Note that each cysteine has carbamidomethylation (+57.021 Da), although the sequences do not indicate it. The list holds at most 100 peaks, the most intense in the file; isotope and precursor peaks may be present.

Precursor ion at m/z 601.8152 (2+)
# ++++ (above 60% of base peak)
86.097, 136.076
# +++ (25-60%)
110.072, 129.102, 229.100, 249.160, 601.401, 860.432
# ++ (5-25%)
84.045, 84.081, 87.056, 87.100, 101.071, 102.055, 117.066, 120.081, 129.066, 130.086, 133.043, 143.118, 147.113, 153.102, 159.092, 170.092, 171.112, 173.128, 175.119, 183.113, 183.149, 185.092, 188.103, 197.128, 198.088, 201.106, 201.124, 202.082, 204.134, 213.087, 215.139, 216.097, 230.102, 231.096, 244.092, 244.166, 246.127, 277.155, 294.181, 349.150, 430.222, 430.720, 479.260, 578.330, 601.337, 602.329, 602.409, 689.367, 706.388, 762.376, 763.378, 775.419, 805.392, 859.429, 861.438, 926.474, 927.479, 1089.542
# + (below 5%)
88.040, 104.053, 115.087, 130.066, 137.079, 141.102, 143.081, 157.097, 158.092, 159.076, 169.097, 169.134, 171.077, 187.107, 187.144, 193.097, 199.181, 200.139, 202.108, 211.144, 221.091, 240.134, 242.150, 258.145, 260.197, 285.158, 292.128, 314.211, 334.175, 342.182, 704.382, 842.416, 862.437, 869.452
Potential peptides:
1) LYGYQVGQFK	99%
Monoisotopic mass: 1201.6132 Da
Precursor error: +2.2 ppm
Share of listed intensity explained: 44%
Bonds covered: 8 of 9
Specificity: one end was not made by the enzyme
Interpreted peaks: immonium Q-NH3 = 84.045 | immonium K-NH3 = 84.081 | immonium L/I = 86.097 | immonium L/I isotope = 87.100 | immonium Q = 101.071 | immonium F = 120.081 | y1-H2O = 129.102 | y1-NH3 = 130.086 | immonium Y = 136.076 | immonium Y isotope = 137.079 | y1 = 147.113 | a2 = 249.160 | b2 = 277.155 | QVG internal = 285.158 | y2 = 294.181 | b3 = 334.175 | GYQ internal = 349.150 | y4 = 479.260 | y5 = 578.330 | y6-NH3 = 689.367 | y6 = 706.388 | b7-H2O = 763.378 | y7 = 869.452 | y8 = 926.474 | y8 isotope = 927.479 | y9 = 1089.542

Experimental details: Taxon: Mus musculus. The enzyme used for digestion was trypsin. Tandem mass spectra were obtained on Q Exactive Plus by means of HCD fragmentation.